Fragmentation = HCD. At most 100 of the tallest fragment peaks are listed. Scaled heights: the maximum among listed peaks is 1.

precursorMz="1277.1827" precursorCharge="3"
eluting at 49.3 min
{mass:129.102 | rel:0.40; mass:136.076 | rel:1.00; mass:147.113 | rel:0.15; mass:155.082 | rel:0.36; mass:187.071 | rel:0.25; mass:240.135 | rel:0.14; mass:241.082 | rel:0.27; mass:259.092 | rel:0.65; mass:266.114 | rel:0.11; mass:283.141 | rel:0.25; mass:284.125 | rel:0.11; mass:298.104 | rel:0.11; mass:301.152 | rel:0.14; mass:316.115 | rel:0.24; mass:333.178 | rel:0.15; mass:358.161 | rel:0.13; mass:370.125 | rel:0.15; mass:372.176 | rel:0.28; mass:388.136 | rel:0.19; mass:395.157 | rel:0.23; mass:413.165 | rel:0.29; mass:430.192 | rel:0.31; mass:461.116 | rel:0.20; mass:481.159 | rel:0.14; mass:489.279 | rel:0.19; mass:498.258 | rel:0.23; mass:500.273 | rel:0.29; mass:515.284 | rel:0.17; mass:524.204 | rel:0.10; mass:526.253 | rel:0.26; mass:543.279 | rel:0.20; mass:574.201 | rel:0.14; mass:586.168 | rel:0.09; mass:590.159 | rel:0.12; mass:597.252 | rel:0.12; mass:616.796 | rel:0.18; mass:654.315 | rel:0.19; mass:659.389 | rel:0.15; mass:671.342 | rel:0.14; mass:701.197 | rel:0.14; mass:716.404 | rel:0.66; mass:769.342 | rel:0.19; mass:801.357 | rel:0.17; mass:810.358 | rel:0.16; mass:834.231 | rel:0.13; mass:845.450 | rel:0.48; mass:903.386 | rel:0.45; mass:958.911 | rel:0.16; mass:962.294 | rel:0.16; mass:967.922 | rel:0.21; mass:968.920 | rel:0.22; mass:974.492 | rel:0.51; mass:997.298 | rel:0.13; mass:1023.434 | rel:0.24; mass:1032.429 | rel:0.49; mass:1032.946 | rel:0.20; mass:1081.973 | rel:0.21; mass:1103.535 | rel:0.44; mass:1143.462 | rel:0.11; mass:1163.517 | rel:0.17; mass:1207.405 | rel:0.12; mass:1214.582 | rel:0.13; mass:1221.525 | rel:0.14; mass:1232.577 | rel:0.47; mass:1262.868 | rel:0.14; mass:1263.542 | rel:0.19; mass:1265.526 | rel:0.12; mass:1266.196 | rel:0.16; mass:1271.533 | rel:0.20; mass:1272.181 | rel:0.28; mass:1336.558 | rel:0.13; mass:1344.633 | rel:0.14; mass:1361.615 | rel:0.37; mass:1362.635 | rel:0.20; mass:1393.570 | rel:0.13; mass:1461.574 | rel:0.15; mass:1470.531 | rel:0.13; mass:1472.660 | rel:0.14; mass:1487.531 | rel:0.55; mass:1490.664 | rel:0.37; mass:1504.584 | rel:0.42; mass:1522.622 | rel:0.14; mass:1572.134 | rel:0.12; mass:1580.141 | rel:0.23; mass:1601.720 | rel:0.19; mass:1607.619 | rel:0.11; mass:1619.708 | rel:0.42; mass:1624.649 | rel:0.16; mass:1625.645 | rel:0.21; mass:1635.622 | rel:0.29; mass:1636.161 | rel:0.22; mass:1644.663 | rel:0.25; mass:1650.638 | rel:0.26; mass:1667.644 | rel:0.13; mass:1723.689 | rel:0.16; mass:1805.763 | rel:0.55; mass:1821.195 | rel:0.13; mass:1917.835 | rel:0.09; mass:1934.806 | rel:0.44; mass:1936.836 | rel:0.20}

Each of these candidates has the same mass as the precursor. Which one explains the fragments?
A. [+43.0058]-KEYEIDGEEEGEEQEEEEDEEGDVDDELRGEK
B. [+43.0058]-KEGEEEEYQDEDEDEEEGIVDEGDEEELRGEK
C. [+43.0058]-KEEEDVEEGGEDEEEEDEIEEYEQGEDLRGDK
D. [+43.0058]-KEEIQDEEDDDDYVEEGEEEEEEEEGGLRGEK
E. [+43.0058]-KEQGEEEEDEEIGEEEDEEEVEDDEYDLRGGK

Option D. How many b and y ions match? 9 for A, 5 for B, 4 for C, 29 for D and 2 for E.

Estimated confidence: almost certain, 99%
Interpreted peaks: 129.102 [y1-H2O], 136.076 [immonium Y], 147.113 [y1], 187.071 [internal EG], 241.082 [internal EE-H2O], 259.092 [internal EE], 283.141 [b2-H2O], 284.125 [b2-NH3], 298.104 [internal EEG-H2O], 301.152 [b2], 316.115 [internal EEG], 333.178 [y3], 358.161 [internal VEE], 370.125 [internal EEE-H2O], 372.176 [internal EEI], 388.136 [internal EEE], 413.165 [b3-NH3], 430.192 [b3], 461.116 [internal DDDD], 489.279 [y4], 515.284 [a4], 526.253 [b4-NH3], 543.279 [b4], 616.796 [y11(2+)], 654.315 [b5-NH3], 659.389 [y6], 671.342 [b5], 716.404 [y7], 769.342 [b6-NH3], 801.357 [y14-H2O(2+)], 810.358 [y14(2+)], 845.450 [y8], 903.386 [y16(2+)], 958.911 [y17-H2O(2+)], 967.922 [y17(2+)], 974.492 [y9], 1023.434 [y18-H2O(2+)], 1032.429 [y18(2+)], 1081.973 [y19(2+)], 1103.535 [y10], 1163.517 [y20(2+)], 1214.582 [y11-H2O], 1232.577 [y11], 1361.615 [y12], 1393.570 [y24(2+)], 1472.660 [y13-H2O], 1487.531 [b12-NH3], 1490.664 [y13], 1504.584 [b12], 1522.622 [y26(2+)], 1601.720 [y14-H2O], 1619.708 [y14], 1635.622 [y28-NH3(2+)], 1667.644 [b13], 1805.763 [y16], 1821.195 [y31-NH3(2+)], 1934.806 [y17]